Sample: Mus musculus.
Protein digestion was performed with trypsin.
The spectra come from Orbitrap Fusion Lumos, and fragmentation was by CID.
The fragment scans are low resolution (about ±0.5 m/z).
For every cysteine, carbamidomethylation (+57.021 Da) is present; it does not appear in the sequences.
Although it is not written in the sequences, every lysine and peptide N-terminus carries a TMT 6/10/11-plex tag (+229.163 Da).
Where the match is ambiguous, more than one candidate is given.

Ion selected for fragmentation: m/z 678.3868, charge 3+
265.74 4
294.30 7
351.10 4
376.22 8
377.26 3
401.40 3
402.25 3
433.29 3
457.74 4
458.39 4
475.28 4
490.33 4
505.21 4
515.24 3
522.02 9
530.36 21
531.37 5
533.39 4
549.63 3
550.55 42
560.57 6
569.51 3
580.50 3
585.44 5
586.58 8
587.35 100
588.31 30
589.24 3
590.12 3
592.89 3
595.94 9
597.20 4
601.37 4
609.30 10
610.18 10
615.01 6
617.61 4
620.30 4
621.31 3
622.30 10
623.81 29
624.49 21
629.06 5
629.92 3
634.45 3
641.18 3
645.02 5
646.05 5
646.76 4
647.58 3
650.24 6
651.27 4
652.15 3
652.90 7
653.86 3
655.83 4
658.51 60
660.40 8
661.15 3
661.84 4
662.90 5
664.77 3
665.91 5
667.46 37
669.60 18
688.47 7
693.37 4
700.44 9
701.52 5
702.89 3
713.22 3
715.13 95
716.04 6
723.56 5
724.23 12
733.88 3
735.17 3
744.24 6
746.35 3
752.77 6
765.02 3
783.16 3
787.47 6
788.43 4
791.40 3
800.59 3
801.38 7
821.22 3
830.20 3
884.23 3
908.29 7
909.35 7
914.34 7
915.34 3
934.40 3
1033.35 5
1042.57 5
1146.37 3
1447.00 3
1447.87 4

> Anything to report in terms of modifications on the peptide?
No, none.

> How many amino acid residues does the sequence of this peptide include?
A total of 14 residues.

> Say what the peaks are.
mz,ion
376.22,y1
490.33,y2
587.35,y3
700.44,y4
787.47,y5
801.38,b5
1042.57,b7
522.02,b7(2+)
550.55,b8(2+)
623.81,b9(2+)
667.46,b10(2+)
724.23,b11(2+)
658.51,b10-H2O(2+)
715.13,b11-H2O(2+)
660.40,a4
588.31,y3 iso1
701.52,y4 iso1
788.43,y5 iso1

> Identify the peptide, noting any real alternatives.
#1 SQENILQGFSLPNK, 0.99

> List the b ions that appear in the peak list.
b5, b7, b8, b9, b10 and b11.

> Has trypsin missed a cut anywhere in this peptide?
Missed cleavages: none.

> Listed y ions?
y1, y2, y3, y4 and y5.